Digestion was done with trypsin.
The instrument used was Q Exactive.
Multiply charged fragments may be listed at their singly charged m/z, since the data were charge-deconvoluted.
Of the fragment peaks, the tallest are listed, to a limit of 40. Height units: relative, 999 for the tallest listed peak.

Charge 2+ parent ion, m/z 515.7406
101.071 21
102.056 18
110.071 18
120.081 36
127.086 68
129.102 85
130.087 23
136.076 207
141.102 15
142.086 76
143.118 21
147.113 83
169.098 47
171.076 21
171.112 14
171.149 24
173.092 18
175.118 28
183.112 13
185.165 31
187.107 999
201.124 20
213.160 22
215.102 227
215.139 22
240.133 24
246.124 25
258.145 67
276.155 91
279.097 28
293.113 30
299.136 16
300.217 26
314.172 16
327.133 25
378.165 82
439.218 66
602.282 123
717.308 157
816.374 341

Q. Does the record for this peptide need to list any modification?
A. Nope.

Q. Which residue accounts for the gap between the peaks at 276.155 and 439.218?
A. It works out to 163.063, which fits tyrosine (Y) (residue mass 163.063).

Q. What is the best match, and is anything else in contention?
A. DVVDYYEK
How sure: 0.99

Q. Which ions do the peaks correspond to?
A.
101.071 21 ?
102.056 18 Imm-E
110.071 18 ?
120.081 36 ?
127.086 68 ?
129.102 85 y1-18
130.087 23 y1-17
136.076 207 Imm-Y
141.102 15 ?
142.086 76 ?
143.118 21 ?
147.113 83 y1
169.098 47 ?
171.076 21 ?
171.112 14 ?
171.149 24 ?
173.092 18 ?
175.118 28 ?
183.112 13 ?
185.165 31 ?
187.107 999 a2
201.124 20 ?
213.160 22 ?
215.102 227 b2
215.139 22 ?
240.133 24 ?
246.124 25 ?
258.145 67 y2-18
276.155 91 y2
279.097 28 internal DY
293.113 30 internal YE
299.136 16 internal YY-28
300.217 26 ?
314.172 16 b3
327.133 25 internal YY
378.165 82 internal VDY
439.218 66 y3
602.282 123 y4
717.308 157 y5
816.374 341 y6

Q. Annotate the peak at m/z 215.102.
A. Peak m/z 215.102 -> b2: the first 2 residues (DV), charge 1+.